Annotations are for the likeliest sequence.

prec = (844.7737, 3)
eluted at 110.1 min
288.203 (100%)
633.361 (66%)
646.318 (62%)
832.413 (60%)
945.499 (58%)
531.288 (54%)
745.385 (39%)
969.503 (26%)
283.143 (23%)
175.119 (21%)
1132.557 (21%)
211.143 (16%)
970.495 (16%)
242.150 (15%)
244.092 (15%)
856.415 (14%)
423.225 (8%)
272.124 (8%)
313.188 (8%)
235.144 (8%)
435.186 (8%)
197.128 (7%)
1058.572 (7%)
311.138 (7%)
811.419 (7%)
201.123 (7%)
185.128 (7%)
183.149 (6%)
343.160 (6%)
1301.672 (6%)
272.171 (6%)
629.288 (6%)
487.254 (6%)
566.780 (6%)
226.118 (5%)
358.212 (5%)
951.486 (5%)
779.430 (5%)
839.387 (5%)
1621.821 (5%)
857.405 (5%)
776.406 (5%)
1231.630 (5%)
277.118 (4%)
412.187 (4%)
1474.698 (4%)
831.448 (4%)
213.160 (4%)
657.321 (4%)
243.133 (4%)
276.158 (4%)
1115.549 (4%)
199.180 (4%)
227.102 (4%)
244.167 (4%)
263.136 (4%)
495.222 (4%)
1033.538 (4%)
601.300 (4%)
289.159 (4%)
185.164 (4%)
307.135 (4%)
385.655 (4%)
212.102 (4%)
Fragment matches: 175.119 y1+, 288.203 y2+, 531.288 y5+, 646.318 y6+, 745.385 y7+, 832.413 y8+, 945.499 y9+, 1058.572 y10+, 1301.672 y13+, 242.150 b3+, 313.188 b4+, 657.321 b7+, 856.415 b9+, 969.503 b10+, 1132.557 b11+, 1231.630 b12+, 1474.698 b15+, 629.288 y6-NH3+, 839.387 b9-NH3+, 951.486 b10-H2O+, 1115.549 b11-NH3+, 185.128 int. LA, 201.123 int. LS, 235.144 int. YV-CO, 244.092 int. DQ, 263.136 int. YV, 272.124 int. VGD, 343.160 int. VGDA, 435.186 int. YVGD
Putative peptide: GLAADQTQALYVGDAILSVN(deam)GADLR
How sure: near certain
Elemental formula: C109H178N30O39; Calculated mass: 2531.2867 Da; Precursor error: +4.9 ppm; Share of listed intensity explained: 68%; Backbone bonds with an ion: 15 of 24; Source protein: Beta-1-syntrophin (SNTB1, Q13884); Protein's organism: Homo sapiens; Observed mass: 2531.299 Da; Order taken from the database: G1-A3, D5-T7, Q8-A9, G13-A15, G21-D23

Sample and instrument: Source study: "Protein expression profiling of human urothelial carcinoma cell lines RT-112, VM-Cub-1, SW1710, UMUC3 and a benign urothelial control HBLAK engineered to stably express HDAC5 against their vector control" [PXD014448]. The sample was sourced from Homo sapiens. Peptides were produced with trypsin as the protease. The peptide ions were fragmented by HCD; the mass spectrometer was Q Exactive.